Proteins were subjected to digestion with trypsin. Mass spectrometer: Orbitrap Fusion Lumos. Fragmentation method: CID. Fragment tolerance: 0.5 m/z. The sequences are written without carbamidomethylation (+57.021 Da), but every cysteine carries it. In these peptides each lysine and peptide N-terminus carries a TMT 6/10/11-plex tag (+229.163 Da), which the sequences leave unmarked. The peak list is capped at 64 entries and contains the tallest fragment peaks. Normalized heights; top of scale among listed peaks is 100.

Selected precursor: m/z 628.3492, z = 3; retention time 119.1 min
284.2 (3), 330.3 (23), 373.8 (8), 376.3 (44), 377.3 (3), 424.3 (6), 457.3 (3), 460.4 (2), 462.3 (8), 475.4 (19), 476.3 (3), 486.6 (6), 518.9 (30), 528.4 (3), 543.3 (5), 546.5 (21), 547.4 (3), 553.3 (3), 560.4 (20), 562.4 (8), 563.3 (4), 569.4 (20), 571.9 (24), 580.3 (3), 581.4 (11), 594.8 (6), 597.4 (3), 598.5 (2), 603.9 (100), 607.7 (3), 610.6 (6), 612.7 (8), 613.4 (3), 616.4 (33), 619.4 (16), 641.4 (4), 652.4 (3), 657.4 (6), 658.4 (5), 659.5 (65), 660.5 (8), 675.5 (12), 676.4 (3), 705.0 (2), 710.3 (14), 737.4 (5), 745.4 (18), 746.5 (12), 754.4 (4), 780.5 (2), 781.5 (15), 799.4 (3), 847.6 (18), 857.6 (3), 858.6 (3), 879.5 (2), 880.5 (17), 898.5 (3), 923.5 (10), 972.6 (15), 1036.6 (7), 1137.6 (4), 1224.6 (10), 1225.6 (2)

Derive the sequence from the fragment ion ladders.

The 3+ precursor ion, m/z 628.3492, has neutral mass 1882.026 Da.

y series (read from the C-terminus; start 19.018, water plus a proton):
y1 376.3: +357.3 = K(+229.16)
y2 475.4: +99.1 = V
y3 562.4: +87.0 = S
y4 659.5: +97.1 = P
y5 746.5: +87.0 = S
y6 847.6: +101.1 = T
MH+ exceeds the last y ion by 1035.4, corresponding to a gap, not read here

b fragments, read from the N-terminus, starting with one proton (1.007):
b? 737.4: +736.4 = a gap, not read here
b? 923.5: +186.1 = W
b? 1036.6: +113.1 = L/I
b? 1137.6: +101.0 = T
b? 1224.6: +87.0 = S

Putting the steps together: <gap 736.4>WLTSPSVK. This is not a full sequence. Each L may be isoleucine.

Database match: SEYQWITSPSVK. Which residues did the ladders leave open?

736.4 = [TMT6plex]-SEYQ (calculated 736.359)
Its calculated mass is 1882.024 Da, and the precursor gives 1882.026.

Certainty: 99%
Explained peaks:
mz,ion
330.3,y4^2+
373.8,y5^2+
376.3,y1
377.3,y1 M+1
424.3,y6^2+
457.3,y2-H2O
475.4,y2
476.3,y2 M+1
518.9,b6^2+
560.4,b7-H2O^2+
562.4,y3
563.3,y3 M+1
569.4,b7^2+
581.4,a3
603.9,b8-H2O^2+
641.4,y4-H2O
652.4,b9-H2O^2+
659.5,y4
660.5,y4 M+1
705.0,b10^2+
710.3,y10-H2O^2+
737.4,b4
745.4,b11-H2O^2+
746.5,y5
754.4,b11^2+
847.6,y6
923.5,b5
1036.6,b6
1137.6,b7
1224.6,b8
1225.6,b8 M+1